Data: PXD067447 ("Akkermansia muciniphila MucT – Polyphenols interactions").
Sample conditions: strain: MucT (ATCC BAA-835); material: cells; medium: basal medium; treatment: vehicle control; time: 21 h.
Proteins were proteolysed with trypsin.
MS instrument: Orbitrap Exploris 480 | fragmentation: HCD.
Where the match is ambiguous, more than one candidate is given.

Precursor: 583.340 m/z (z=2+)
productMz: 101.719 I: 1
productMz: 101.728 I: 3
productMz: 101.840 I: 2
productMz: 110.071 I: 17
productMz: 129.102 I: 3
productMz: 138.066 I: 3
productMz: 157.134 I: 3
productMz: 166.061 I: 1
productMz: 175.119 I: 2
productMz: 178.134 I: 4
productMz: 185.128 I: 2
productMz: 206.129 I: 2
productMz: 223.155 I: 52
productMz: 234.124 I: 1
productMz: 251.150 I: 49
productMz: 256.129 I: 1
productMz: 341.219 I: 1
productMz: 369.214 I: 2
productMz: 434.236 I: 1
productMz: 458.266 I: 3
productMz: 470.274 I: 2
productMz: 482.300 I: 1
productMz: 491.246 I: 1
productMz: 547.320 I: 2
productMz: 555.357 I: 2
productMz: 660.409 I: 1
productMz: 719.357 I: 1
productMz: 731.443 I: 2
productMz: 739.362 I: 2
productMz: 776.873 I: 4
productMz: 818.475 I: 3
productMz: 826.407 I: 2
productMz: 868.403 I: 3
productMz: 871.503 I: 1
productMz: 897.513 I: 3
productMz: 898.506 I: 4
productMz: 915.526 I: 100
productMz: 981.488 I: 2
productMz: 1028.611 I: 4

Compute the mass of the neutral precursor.
1164.665 Da, found by subtracting 1.00728 from the m/z and multiplying the difference by 2.

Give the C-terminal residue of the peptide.
Arginine [R].

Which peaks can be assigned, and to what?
{"175.119": "y1 +R", "434.236": "y4 +STA", "547.320": "y5 +L", "660.409": "y6 +I", "731.443": "y7 +A", "818.475": "y8 +S", "915.526": "y9 +P", "458.266": "y9^2", "1028.611": "y10 +L", "251.150": "b2 +HL", "897.513": "y9-H2O", "898.506": "y9-NH3", "223.155": "a2", "157.134": "AI-CO internal", "185.128": "AI internal", "256.129": "PSA internal", "369.214": "LPSA internal", "482.300": "PSAIL internal", "110.071": "immonium H"}

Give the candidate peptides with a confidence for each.
#1 HLPSAILSTAR (99%)